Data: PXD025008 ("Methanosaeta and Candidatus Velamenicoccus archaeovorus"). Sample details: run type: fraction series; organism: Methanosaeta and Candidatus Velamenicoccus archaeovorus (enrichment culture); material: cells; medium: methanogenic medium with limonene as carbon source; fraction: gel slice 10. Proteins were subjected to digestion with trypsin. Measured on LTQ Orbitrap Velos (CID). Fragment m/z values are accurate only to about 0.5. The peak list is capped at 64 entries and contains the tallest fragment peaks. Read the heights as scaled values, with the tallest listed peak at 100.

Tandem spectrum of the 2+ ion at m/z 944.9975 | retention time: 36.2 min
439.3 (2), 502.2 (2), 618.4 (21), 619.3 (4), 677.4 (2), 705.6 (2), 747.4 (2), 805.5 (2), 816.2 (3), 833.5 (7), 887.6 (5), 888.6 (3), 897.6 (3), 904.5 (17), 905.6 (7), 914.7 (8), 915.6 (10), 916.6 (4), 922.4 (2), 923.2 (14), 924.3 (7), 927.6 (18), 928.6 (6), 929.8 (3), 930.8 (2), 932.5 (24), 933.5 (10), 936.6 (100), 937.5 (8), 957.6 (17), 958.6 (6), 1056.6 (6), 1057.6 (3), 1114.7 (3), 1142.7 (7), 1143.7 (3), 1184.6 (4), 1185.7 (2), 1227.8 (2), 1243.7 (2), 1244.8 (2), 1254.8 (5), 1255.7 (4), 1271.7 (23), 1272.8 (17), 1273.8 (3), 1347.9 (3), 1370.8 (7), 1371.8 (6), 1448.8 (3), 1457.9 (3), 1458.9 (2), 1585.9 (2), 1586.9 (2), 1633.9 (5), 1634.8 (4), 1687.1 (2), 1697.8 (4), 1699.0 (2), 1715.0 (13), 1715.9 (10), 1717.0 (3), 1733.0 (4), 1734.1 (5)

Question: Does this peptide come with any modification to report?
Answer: None to report.

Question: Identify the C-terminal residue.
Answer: Residue: arginine (R).

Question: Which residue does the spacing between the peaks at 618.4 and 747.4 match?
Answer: A gap of 129.0 fits glutamate (E), residue mass 129.0.

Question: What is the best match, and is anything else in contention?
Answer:
1. RVGGATYQVPIEVSQER - 99%

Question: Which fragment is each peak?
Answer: 502.2 (y4-NH3), 618.4 (y5), 619.3 (y5 13C), 677.4 (a7), 747.4 (y6), 805.5 (a8), 833.5 (b8), 904.5 (a9), 915.6 (b9-NH3), 916.6 (b9-NH3 13C), 932.5 (b9), 933.5 (b9 13C), 957.6 (y8), 958.6 (y8 13C), 1056.6 (y9), 1057.6 (y9 13C), 1114.7 (a11), 1142.7 (b11), 1143.7 (b11 13C), 1184.6 (y10), 1185.7 (y10 13C), 1243.7 (a12), 1254.8 (b12-NH3), 1255.7 (b12-NH3 13C), 1271.7 (b12), 1272.8 (b12 13C), 1347.9 (y11), 1370.8 (b13), 1371.8 (b13 13C), 1448.8 (y12), 1457.9 (b14), 1458.9 (b14 13C), 1585.9 (b15), 1586.9 (b15 13C), 1633.9 (y15), 1634.8 (y15 13C), 1697.8 (b16-NH3), 1699.0 (b16-NH3 13C), 1715.0 (b16), 1733.0 (y16), 1734.1 (y16 13C)

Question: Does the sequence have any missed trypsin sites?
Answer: missed=1; after R1.

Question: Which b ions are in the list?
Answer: b8, b9, b11, b12, b13, b14, b15 and b16.

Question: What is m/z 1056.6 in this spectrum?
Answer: m/z 1056.6 is due to y9, that is, the last 9 residues (VPIEVSQER), charge 1+.